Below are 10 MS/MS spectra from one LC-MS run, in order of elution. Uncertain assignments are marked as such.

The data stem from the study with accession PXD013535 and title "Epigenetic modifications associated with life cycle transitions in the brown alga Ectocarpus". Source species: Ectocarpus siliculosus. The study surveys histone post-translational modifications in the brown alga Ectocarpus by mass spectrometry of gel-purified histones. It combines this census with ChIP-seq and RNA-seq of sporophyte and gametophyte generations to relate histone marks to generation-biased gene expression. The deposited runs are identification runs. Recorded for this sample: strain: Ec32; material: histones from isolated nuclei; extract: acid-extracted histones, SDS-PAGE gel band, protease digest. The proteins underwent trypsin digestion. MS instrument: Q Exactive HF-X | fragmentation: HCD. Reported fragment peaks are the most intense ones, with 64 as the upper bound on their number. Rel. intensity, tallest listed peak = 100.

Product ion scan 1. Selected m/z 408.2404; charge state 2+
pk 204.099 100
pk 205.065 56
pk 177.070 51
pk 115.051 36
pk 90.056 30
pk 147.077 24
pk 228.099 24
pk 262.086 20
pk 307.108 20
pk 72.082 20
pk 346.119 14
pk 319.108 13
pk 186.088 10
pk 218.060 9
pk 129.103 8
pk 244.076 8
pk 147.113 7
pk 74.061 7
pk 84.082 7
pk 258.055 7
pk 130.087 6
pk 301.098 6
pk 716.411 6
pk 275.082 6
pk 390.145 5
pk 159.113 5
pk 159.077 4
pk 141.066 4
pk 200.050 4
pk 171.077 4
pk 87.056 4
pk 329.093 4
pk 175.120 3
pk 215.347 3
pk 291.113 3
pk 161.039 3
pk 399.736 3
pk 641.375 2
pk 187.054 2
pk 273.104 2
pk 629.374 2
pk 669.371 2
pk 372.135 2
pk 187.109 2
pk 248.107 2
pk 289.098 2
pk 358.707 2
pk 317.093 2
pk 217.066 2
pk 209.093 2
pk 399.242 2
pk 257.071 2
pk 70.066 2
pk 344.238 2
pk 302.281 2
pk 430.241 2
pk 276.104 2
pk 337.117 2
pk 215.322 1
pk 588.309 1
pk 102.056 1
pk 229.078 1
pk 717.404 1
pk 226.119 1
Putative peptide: VSSRPAAK
Chance of being right: 90%
Could also be: n/a
Modifications: none | Chemical formula: C34H62N12O11 | Matched intensity: 13% | Cleavages seen: 4 of 7 | Protein: RxLR effector protein (Esi_0022_0100, D8LIG5) | Order taken from the database: S3-R4, P5-A7
Peaks accounted for:
- immonium P, 70.066
- immonium V, 72.082
- immonium K-NH3, 84.082
- y1-H2O, 129.103
- y1-NH3, 130.087
- y1, 147.113
- a2, 159.113
- b2, 187.109
- y7^2+, 358.707
- parent-H2O^2+, 399.242
- b4, 430.241
- y6, 629.374
- a7, 641.375
- b7, 669.371
- y7, 716.411

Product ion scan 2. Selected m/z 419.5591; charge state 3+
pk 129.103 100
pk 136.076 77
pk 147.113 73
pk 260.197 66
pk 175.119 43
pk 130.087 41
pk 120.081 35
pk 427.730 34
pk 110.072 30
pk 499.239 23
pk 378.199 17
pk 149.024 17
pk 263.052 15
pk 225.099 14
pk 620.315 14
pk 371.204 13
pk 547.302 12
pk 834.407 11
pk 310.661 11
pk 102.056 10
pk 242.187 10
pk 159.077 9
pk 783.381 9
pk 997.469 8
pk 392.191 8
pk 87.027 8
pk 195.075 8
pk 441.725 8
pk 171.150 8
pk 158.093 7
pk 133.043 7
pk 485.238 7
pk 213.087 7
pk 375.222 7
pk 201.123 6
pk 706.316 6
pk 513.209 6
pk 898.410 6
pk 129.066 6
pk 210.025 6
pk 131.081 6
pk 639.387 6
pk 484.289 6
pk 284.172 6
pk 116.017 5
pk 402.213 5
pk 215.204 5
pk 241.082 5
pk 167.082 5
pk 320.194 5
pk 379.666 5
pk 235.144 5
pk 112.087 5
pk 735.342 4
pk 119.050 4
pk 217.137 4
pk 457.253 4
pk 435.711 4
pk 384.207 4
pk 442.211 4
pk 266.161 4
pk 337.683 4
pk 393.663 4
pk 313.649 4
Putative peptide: YKRGDYVDIK
Chance of being right: 99%
Could also be: n/a
Modifications: none | Chemical formula: C57H89N15O17 | Matched intensity: 51% | Cleavages seen: 6 of 9 | Protein: 60S ribosomal protein L21 (Esi_0015_0162, D8LFN3) | Order taken from the database: K2-D5
Peaks accounted for:
- immonium R-NH3, 112.087
- y1-H2O, 129.103
- y1-NH3, 130.087
- immonium Y, 136.076
- y1, 147.113
- y2-H2O, 242.187
- y2, 260.197
- b5^2+, 310.661
- y3, 375.222
- b6^2+, 392.191
- b7^2+, 441.725
- int(KRGD), 457.253
- b8^2+, 499.239
- y9^2+, 547.302
- b5, 620.315
- b6, 783.381
- b8, 997.469

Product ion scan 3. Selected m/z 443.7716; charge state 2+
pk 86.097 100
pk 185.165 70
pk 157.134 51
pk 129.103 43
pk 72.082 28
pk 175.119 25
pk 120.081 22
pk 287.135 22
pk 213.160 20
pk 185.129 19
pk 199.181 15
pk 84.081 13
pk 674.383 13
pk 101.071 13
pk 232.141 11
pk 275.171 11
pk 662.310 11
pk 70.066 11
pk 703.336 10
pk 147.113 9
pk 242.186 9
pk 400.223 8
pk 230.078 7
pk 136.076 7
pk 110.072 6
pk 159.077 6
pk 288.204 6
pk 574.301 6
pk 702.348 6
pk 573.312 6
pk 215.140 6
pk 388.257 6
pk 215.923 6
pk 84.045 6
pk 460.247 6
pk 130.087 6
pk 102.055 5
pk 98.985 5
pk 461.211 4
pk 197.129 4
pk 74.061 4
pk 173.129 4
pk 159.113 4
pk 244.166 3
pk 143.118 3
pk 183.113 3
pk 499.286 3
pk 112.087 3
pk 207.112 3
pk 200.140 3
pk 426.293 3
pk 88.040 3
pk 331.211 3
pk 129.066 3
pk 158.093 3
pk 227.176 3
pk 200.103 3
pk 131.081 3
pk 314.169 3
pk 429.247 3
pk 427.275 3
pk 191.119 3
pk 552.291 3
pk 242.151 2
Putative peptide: LVSAQLKGA
Chance of being right: 90%
Could also be: n/a
Modifications: none | Chemical formula: C39H71N11O12 | Matched intensity: 43% | Cleavages seen: 3 of 8 | Protein: GatB/YqeY (Esi_0009_0143, D8LTS6) | Order taken from the database: L1-V2, S3-Q5, K7-A9
Peaks accounted for:
- immonium V, 72.082
- immonium Q-NH3, 84.045
- immonium K-NH3, 84.081
- immonium L/I, 86.097
- immonium Q, 101.071
- y2-H2O, 129.066
- a2, 185.165
- b2, 213.160
- y3, 275.171
- int(SAQ), 287.135
- y4, 388.257
- b5, 499.286
- y7, 674.383

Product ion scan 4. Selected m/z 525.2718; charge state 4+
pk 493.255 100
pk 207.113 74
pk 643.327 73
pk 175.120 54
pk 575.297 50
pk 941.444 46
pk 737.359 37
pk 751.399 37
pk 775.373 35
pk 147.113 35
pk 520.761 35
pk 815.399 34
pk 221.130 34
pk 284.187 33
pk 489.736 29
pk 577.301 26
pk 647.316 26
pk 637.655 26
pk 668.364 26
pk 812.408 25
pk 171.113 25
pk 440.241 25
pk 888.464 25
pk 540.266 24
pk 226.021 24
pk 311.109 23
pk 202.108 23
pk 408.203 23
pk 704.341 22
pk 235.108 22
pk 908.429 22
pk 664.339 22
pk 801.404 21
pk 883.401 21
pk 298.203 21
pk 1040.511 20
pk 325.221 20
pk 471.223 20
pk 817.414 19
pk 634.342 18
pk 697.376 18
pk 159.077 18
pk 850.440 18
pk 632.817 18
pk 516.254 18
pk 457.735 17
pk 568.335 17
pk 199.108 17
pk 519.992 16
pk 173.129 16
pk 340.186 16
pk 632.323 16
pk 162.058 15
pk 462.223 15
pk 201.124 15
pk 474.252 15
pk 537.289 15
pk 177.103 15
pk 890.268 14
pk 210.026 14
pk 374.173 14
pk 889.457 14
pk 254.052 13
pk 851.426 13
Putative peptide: GIYRTPEQLVEDEKQHR
Chance of being right: 99%
Could also be: n/a
Modifications: none | Chemical formula: C90H144N28O30 | Matched intensity: 28% | Cleavages seen: 10 of 16 | Protein: EF-hand domain-containing protein (Esi_0023_0082, D8LIW6) | Order taken from the database: G1-I2, Y3-E7, Q15-H16
Peaks accounted for:
- b2, 171.113
- y1, 175.120
- y5-H2O^2+, 340.186
- y3, 440.241
- y7-H2O^2+, 462.223
- y7^2+, 471.223
- y8^2+, 520.761
- y4, 568.335
- y9^2+, 577.301
- y10-H2O^2+, 632.323
- y10-NH3^2+, 632.817
- y15^3+, 643.327
- y5, 697.376
- y6, 812.408
- b7, 817.414
- y7, 941.444
- y8, 1040.511

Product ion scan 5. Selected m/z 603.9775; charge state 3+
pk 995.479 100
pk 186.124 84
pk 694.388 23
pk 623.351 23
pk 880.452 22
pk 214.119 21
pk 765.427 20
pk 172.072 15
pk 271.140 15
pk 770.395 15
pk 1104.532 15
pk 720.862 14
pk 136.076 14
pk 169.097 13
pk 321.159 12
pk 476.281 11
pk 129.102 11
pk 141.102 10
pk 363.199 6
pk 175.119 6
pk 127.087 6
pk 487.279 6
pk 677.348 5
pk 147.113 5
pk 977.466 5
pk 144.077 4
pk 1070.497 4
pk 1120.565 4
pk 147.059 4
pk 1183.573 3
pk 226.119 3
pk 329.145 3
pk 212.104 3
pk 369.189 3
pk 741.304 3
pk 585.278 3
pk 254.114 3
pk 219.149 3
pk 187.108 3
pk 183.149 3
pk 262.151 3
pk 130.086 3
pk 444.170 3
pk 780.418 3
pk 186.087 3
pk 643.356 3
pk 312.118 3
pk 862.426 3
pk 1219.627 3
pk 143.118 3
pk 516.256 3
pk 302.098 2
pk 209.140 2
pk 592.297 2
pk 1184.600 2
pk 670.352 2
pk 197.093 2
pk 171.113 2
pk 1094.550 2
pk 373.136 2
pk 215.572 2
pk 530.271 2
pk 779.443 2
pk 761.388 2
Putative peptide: NGVVSGIISER(+14.02)DYVC(+57.02)K
Chance of being right: 90%
Could also be: n/a
Modifications: methylation on R11 and carbamidomethylation on C15 | Chemical formula: C77H128N22O26S | Matched intensity: 20% | Cleavages seen: 7 of 15 | Protein: CBS domain-containing protein (Esi_0327_0031, D7FXG6) | Order taken from the database: N1-G2, G6-I7, S9-C15
Peaks accounted for:
- y1-H2O, 129.102
- y1-NH3, 130.086
- immonium Y, 136.076
- a2, 144.077
- y1, 147.113
- b2, 172.072
- b3-NH3, 254.114
- b3, 271.140
- y9^2+, 592.297
- y11^2+, 677.348
- y12^2+, 720.862
- y13-H2O^2+, 761.388
- y13^2+, 770.395
- y8, 1070.497
- y9, 1183.573

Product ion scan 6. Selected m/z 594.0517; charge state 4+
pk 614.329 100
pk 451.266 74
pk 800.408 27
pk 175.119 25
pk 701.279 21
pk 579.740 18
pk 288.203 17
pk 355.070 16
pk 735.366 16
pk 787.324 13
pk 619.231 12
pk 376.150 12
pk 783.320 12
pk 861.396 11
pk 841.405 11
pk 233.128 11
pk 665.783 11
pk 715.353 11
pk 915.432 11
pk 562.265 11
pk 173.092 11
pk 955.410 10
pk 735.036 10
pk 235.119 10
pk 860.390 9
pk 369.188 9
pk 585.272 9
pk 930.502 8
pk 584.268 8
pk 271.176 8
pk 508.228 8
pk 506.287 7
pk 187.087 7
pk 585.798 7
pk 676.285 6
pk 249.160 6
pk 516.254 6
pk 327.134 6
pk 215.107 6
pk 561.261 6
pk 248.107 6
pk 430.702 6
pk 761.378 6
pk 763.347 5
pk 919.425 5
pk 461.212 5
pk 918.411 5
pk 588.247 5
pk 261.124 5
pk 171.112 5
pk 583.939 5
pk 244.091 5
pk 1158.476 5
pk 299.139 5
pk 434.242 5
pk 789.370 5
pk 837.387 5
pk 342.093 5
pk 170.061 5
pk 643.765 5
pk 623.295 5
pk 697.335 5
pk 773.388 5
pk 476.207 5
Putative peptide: AVLEAAHHFDRFFAGQTTAAGR
Chance of being right: 60%
Could also be: n/a
Peaks accounted for:
- b2, 171.112
- y1, 175.119
- y19^3+, 697.335
- y20^3+, 735.036
- y20^3+ iso1, 735.366
- y8, 761.378
- y15^2+, 841.405
Likely interfering peptide: TAPHKEMC(+57.02)PYDQDWYYIR (4+, m/z 594.02): b2 173.092, y2 288.203, y3 451.266, y4 614.329, y5 800.408, y6 915.432, b8 955.410

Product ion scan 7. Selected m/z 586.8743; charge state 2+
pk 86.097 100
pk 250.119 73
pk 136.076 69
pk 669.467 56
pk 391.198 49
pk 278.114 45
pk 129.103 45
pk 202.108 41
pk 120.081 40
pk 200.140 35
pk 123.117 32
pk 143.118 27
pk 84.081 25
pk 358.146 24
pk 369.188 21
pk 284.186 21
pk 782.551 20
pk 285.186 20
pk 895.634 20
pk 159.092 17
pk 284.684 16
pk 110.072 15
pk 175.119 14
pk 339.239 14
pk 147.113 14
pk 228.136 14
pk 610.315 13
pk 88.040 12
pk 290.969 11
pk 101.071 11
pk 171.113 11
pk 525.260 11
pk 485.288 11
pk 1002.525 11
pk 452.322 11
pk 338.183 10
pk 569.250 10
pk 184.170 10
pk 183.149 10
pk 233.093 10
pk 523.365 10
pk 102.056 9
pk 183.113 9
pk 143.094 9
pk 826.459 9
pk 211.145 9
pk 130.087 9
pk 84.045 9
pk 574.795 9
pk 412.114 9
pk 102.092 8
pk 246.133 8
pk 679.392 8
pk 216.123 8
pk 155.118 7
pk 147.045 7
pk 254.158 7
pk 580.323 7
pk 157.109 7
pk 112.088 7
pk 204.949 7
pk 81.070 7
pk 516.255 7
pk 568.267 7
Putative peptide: NYLIPLKLAK
Chance of being right: 90%
Could also be: n/a
Modifications: none | Chemical formula: C57H97N13O13 | Matched intensity: 49% | Cleavages seen: 4 of 9 | Protein: Large ribosomal subunit protein bL9c (rpl9, D1J712) | Order taken from the database: N1-Y2, P5-A9
Peaks accounted for:
- immonium K-NH3, 84.081
- immonium L/I, 86.097
- y1-H2O, 129.103
- y1-NH3, 130.087
- immonium Y, 136.076
- y1, 147.113
- y2-H2O, 200.140
- a2, 250.119
- b2, 278.114
- int(PLK), 339.239
- b3, 391.198
- int(IPLK), 452.322
- int(PLKLA), 523.365
- y6, 669.467
- y7, 782.551
- y8, 895.634

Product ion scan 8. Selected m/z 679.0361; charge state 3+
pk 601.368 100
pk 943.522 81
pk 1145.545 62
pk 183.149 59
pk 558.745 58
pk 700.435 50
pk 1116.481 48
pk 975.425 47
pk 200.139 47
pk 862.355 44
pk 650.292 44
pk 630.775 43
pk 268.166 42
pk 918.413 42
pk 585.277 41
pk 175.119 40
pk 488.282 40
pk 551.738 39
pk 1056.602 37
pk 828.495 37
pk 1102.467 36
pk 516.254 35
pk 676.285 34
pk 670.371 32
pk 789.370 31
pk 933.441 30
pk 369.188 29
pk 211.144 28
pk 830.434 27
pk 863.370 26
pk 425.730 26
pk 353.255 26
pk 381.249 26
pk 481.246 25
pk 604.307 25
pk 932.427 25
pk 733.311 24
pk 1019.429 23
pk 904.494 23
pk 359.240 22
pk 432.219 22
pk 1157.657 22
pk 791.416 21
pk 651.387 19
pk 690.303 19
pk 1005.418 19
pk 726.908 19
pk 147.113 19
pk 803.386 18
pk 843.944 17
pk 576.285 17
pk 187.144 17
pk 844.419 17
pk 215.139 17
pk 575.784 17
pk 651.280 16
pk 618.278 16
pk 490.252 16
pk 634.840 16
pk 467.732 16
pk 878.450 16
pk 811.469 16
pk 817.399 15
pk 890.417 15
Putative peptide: NIKHDGNVTLDQVIEIAR
Chance of being right: 99%
Could also be: n/a
Modifications: none | Chemical formula: C87H147N27O29 | Matched intensity: 30% | Cleavages seen: 10 of 17 | Protein: 60S ribosomal protein L12 (Esi_0194_0014, D7FPM0) | Order taken from the database: N1-I2, K3-V8, I16-A17
Peaks accounted for:
- y1, 175.119
- a2, 200.139
- y3, 359.240
- b9-H2O^2+, 481.246
- y4, 488.282
- b9^2+, 490.252
- y5, 601.368
- b11^2+, 604.307
- y6, 700.435
- y7-NH3, 811.469
- y7, 828.495
- b8, 878.450
- y16^2+, 904.494
- y8, 943.522
- y9, 1056.602
- y10, 1157.657

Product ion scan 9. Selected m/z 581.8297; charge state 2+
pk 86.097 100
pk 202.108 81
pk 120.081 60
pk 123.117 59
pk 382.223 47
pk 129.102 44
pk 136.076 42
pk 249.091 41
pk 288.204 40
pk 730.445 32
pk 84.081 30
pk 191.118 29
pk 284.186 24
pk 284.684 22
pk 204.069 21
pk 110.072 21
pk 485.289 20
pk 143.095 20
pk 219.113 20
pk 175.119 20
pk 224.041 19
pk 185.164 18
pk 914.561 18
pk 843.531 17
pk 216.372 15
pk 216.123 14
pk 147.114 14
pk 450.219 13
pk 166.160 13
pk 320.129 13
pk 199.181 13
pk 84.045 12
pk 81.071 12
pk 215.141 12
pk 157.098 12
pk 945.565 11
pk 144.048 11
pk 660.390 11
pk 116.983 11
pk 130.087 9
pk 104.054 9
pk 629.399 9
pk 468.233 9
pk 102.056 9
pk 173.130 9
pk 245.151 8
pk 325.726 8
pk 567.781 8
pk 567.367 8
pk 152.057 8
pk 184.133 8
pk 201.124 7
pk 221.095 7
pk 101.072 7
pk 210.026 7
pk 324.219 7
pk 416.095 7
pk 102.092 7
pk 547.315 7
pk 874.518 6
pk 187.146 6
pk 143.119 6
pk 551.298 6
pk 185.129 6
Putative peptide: M(+15.99)TALTLLDLR
Chance of being right: 99%
Could also be: n/a
Modifications: oxidation on M1 | Chemical formula: C50H91N13O16S | Matched intensity: 25% | Cleavages seen: 6 of 9 | Protein: Hypothetical leucine rich repeat protein (Esi_0071_0038, D7G626) | Order taken from the database: M1-T2, L6-D8
Peaks accounted for:
- immonium L/I, 86.097
- immonium M, 104.054
- y1, 175.119
- a2, 221.095
- b2, 249.091
- y2, 288.204
- b3, 320.129
- y5, 629.399
- y6, 730.445
- y7, 843.531
- y8, 914.561

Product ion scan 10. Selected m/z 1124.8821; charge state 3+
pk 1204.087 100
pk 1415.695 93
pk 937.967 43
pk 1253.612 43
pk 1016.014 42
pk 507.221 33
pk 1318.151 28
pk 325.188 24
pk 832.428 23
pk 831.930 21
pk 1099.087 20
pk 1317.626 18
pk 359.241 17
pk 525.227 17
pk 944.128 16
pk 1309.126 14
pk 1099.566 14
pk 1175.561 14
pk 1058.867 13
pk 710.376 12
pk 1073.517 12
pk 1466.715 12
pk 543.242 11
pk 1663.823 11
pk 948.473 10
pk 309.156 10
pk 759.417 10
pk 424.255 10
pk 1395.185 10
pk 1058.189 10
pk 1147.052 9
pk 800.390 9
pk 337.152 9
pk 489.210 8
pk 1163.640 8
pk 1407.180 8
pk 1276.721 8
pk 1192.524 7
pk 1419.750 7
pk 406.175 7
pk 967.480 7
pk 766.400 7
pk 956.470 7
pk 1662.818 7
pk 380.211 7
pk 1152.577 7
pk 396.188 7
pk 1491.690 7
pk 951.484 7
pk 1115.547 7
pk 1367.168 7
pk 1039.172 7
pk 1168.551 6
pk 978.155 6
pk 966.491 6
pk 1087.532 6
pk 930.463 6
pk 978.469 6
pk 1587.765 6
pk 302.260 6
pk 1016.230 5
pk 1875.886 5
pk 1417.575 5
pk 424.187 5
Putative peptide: EAGPSTPVQVGGFDGVPDAGDVFTVVDREDIAR
Chance of being right: 90%
Could also be: n/a
Modifications: none | Chemical formula: C146H226N40O52 | Matched intensity: 67% | Cleavages seen: 15 of 32 | Protein: Translation initiation factor IF-2, chloroplastic (PTIF2, D7FJE9) | Order taken from the database: E1-A2, G3-T6, G15-V16, P17-D18, A19-D21, V22-D27, R28-D30, I31-R33
Peaks accounted for:
- int(PVQ), 325.188
- b4-H2O, 337.152
- y3, 359.241
- y6^2+, 380.211
- b5-H2O, 424.187
- int(PVQV), 424.255
- b6-H2O, 525.227
- b6, 543.242
- y12^2+, 710.376
- y6, 759.417
- y15^2+, 831.930
- y15^2+ iso1, 832.428
- y17^2+, 937.967
- b10-H2O, 948.473
- y8-NH3, 956.470
- b10, 966.491
- y19^2+, 1016.014
- y31^3+, 1058.189
- y20^2+, 1073.517
- y21^2+, 1147.052
- y22^2+, 1175.561
- y23^2+, 1204.087
- y24^2+, 1253.612
- y25-NH3^2+, 1309.126
- y25^2+, 1317.626
- y26^2+, 1367.168
- y27-NH3^2+, 1407.180
- y27^2+, 1415.695
- y12, 1419.750
- y15, 1662.818
- y15 iso1, 1663.823